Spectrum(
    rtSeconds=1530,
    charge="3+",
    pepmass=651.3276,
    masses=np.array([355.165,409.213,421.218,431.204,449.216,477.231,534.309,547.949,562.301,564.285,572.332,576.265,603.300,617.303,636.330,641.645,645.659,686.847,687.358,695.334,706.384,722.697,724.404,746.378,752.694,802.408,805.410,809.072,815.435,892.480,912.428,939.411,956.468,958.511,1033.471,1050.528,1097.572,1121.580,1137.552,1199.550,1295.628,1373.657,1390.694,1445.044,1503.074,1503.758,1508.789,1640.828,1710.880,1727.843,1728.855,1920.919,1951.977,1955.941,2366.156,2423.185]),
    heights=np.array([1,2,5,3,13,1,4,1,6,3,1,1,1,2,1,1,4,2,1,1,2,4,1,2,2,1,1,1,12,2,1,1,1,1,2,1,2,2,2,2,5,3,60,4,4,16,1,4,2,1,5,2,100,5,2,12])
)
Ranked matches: {"(pyro)-ELSHLPSLYDYSAYRR": 0.35, "anything else": 0.65}
Peak labels:
- a4, 421.218
- b4-H2O, 431.204
- b4, 449.216
- b5, 562.301
- int PSLYD, 576.265
- precursor-NH3^3+, 645.659
- y11-H2O^2+, 686.847
- b7, 746.378
- y7-H2O, 912.428
- b10, 1137.552
- y11-NH3, 1373.657
- y11, 1390.694
- y12, 1503.758
- y13, 1640.828
- y14, 1727.843
- precursor, 1951.977

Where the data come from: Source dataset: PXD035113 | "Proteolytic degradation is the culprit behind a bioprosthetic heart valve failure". organism=Homo sapiens. Enzyme used for proteolysis: trypsin. Source instrument: maXis.